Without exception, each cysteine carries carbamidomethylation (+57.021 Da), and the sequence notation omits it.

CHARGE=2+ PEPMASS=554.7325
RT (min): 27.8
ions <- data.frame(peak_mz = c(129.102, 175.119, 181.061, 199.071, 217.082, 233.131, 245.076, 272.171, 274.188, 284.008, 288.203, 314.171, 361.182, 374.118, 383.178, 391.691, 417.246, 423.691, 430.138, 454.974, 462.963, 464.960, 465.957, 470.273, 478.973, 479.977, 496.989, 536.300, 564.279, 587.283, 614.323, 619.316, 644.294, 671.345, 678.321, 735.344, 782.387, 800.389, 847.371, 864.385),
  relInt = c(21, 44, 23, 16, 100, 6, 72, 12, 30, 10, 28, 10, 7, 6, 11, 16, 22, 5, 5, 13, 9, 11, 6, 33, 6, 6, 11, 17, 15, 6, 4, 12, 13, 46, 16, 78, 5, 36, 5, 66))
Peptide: DEEGNM(+15.99)ELR [99%]
Modified residues: oxidation on M6
Monoisotopic mass: 1107.4503 Da
Protein match: Protein kinase C alpha type (PRKCA, P17252)
Organism: Homo sapiens
Explained peaks: [(175.119, "y1"), (288.203, "y2"), (417.246, "y3"), (564.279, "y4"), (678.321, "y5"), (735.344, "y6"), (864.385, "y7"), (245.076, "b2"), (374.118, "b3"), (614.323, "y5-CH4SO"), (671.345, "y6-CH4SO"), (800.389, "y7-CH4SO"), (423.691, "y7-H2O++"), (217.082, "a2")]

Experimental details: Organism of origin: Homo sapiens. Precursor fragmentation: HCD.